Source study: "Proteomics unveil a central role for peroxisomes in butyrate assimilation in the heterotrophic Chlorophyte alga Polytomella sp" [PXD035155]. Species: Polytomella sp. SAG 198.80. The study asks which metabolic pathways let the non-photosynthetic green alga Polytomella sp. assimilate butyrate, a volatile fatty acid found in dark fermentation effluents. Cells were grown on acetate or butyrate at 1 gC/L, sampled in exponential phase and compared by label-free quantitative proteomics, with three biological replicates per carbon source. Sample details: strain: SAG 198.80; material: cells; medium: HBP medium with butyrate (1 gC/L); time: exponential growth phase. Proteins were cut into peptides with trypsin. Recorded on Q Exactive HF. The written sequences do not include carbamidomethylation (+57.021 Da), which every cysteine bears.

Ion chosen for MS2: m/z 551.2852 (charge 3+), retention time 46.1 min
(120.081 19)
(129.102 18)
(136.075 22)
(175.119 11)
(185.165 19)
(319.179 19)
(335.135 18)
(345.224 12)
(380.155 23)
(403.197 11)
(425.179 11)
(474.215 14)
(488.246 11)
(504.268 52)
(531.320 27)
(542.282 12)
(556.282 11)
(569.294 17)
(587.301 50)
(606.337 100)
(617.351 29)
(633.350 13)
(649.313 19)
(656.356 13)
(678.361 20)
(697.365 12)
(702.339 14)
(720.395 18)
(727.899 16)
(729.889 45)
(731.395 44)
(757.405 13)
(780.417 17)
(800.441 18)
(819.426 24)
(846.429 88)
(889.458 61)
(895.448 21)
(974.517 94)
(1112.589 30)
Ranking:
1) VLSSAEVADYLKEVE	90%
Modifications: none; Formula: C73H118N16O27; Monoisotopic mass: 1650.8352 Da; Precursor mass error: -0.9 ppm; Matched intensity: 22%; Bond coverage: 5 of 14; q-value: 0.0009; Residues whose order the peaks leave open: V1-E6, V7-A8, K12-E15
Peak assignments: 504.268 = y4; 587.301 = b6; 617.351 = y5; 136.075 = imm(Y); 895.448 = y7; 185.165 = a2; 569.294 = b6-H2O; 780.417 = y6; 757.405 = b8